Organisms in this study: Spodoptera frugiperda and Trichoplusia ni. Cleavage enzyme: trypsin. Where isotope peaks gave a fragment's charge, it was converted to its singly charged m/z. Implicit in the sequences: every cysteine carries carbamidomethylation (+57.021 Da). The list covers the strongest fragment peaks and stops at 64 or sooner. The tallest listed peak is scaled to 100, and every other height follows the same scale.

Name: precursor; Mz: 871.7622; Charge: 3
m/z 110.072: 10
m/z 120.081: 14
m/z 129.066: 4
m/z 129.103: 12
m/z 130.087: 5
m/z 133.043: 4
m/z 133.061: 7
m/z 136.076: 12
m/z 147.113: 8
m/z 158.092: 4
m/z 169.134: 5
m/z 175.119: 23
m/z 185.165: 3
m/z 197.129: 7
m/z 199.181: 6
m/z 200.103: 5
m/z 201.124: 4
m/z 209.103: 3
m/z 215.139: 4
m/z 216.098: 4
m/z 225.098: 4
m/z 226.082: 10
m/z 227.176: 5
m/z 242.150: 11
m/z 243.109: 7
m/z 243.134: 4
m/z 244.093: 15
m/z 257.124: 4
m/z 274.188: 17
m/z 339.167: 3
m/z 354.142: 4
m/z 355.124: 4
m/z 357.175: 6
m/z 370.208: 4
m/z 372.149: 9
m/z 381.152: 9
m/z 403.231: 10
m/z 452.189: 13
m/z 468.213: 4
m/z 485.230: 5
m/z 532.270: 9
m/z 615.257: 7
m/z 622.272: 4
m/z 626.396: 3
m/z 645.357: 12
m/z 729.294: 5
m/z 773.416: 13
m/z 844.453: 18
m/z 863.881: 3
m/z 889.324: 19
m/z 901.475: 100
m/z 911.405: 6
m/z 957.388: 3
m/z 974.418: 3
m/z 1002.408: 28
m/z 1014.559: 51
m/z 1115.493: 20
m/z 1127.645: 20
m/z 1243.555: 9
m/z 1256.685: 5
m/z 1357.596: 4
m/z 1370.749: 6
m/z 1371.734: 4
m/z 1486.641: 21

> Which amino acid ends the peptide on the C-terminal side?
Arginine (R)

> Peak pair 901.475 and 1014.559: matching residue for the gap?
With a residue mass of 113.084, leucine or isoleucine (L/I) matches the gap of 113.084.

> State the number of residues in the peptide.
The peptide has 22 residues.

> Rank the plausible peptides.
DQHAYNCLLQNELLGAQIEEVR - 99%

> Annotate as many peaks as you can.
m/z 110.072: imm(H)
m/z 129.066: GA internal
m/z 133.043: imm(C(cam))
m/z 136.076: imm(Y)
m/z 158.092: y1-NH3+
m/z 175.119: y1+
m/z 199.181: LL-CO internal
m/z 200.103: AQ internal
m/z 209.103: HA internal
m/z 215.139: EL-CO internal
m/z 216.098: a2+
m/z 226.082: b2-H2O+
m/z 227.176: LL internal
m/z 242.150: LQ internal
m/z 243.109: QN internal
m/z 243.134: EL internal
m/z 244.093: b2+
m/z 257.124: GAQ internal
m/z 274.188: y2+
m/z 339.167: NEL-H2O internal
m/z 354.142: QNE-H2O internal
m/z 357.175: NEL internal
m/z 370.208: LGAQ internal
m/z 372.149: QNE internal
m/z 381.152: b3+
m/z 403.231: y3+
m/z 452.189: b4+
m/z 532.270: y4+
m/z 615.257: b5+
m/z 645.357: y5+
m/z 729.294: b6+
m/z 773.416: y6+
m/z 844.453: y7+
m/z 889.324: b7+
m/z 901.475: y8+
m/z 974.418: a8+
m/z 1002.408: b8+
m/z 1014.559: y9+
m/z 1115.493: b9+
m/z 1127.645: y10+
m/z 1243.555: b10+
m/z 1256.685: y11+
m/z 1357.596: b11+
m/z 1486.641: b12+

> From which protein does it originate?
Fizzy-related protein homolog (LOC118262479, A0A9R0CUK0, Spodoptera frugiperda), residues 42 to 63 (not unique: other genes encoding it, 2).

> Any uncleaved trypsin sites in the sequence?
Zero.

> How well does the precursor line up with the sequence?
From the calculated m/z, 871.7624, an error of -0.2 ppm follows.

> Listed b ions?
b2, b3, b4, b5, b6, b7, b8, b9, b10, b11 and b12.